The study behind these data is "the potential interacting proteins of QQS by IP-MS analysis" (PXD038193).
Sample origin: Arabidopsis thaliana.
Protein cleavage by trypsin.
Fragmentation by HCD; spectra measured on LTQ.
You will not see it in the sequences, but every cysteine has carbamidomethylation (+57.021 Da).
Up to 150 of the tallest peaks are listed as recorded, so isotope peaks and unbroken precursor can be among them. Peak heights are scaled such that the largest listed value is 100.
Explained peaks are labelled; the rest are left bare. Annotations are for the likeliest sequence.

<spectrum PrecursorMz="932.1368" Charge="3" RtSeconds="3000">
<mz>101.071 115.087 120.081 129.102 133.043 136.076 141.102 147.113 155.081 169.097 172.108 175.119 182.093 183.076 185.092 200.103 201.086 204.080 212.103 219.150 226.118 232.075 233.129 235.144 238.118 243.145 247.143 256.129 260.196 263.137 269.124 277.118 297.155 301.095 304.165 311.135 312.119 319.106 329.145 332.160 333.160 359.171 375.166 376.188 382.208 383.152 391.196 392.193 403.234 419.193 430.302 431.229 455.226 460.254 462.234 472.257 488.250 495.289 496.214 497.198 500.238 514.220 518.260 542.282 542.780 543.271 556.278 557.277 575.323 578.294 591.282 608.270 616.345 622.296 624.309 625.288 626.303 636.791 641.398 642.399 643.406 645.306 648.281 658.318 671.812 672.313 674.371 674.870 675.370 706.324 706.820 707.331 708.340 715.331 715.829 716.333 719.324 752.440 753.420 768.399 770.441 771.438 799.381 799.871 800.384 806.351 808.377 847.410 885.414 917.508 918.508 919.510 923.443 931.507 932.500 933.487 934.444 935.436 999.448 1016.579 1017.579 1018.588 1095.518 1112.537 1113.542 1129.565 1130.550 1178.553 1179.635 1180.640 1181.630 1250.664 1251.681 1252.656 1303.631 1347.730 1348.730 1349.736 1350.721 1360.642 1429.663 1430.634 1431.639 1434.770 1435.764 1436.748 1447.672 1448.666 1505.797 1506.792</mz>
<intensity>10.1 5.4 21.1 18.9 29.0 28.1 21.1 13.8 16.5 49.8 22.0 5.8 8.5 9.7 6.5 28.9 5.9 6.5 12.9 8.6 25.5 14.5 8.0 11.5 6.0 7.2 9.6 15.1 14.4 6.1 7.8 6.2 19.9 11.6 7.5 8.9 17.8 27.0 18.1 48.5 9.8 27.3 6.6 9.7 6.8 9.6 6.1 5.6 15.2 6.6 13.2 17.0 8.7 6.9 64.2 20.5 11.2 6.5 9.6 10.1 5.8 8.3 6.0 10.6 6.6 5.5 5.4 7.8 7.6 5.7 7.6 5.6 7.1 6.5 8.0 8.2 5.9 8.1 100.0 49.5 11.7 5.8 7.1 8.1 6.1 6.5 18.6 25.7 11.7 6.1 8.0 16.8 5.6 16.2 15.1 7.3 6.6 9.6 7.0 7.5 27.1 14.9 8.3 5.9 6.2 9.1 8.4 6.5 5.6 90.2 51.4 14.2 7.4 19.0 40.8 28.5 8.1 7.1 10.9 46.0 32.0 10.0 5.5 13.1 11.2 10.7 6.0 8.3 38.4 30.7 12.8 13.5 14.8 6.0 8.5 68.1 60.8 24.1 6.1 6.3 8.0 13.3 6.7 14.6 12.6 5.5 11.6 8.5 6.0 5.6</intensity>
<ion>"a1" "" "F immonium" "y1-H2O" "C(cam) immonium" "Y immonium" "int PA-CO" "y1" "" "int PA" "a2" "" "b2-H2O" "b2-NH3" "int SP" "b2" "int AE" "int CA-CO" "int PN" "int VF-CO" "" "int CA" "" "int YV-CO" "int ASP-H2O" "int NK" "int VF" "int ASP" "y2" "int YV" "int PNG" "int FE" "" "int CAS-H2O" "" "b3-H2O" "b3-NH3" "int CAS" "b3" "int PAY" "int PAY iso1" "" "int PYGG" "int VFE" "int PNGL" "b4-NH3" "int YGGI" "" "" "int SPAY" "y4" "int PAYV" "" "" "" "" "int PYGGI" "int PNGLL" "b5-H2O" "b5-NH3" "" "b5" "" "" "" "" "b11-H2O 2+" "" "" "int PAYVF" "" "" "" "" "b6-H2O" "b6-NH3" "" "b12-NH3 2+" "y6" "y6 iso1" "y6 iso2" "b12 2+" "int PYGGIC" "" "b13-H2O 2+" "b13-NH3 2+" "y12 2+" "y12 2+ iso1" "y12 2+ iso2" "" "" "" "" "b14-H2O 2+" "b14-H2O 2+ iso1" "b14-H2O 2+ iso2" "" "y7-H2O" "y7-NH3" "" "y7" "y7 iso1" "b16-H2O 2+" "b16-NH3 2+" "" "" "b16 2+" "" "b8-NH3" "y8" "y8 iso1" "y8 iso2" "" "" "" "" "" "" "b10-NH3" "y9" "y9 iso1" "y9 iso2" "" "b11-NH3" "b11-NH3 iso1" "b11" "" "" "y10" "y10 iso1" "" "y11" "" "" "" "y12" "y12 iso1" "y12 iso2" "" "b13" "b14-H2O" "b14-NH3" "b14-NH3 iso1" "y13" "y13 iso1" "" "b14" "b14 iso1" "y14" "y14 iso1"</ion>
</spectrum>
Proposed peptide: QAEANKPYGGICASPAYVFEPNGLLK
Confidence: firm, 99%
Lower-ranked matches: n/a
Modified residues: only the fixed ones
Monoisotopic mass: 2793.3796 Da
Precursor mass error: +3.2 ppm
Matched intensity: 74%
Backbone bonds with an ion: 16 of 25
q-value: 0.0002
Neutral mass: 2793.389 Da
Order taken from the database: Q1-A2, A4-N5, K6-I11, P21-N22, G23-L24